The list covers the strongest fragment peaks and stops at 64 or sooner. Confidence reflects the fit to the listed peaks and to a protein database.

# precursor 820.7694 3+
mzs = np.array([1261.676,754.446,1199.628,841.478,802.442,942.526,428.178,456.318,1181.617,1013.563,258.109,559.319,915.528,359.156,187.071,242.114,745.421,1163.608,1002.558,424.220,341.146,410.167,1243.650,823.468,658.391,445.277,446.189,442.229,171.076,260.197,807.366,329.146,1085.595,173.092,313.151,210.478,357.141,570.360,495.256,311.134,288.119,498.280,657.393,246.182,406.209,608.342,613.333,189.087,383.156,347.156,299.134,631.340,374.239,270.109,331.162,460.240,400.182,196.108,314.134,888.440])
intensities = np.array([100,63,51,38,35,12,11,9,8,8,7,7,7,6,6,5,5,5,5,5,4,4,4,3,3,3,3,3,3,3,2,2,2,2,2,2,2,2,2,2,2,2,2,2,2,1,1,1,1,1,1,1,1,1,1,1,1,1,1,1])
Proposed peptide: SDQLRGNSIEEILLDFLRANR at M+1
Conf.: 35%
Annotation:
| m/z | ion |
|---|---|
| 559.319 | y9^2 |

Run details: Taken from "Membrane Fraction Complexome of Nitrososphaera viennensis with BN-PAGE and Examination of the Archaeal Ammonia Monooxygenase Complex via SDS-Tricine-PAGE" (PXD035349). The sample was sourced from Nitrososphaera viennensis EN76. Experimental condition: strain: EN76; material: membrane fraction; medium: freshwater medium with ammonium chloride and pyruvate; setting: continuous bioreactor culture; extract: n-dodecyl-beta-D-maltoside solubilised membrane proteins, gel bands. Cleavage enzyme: trypsin. Instrument: Q Exactive HF. The software merged each recognised isotope cluster into one peak at charge 1.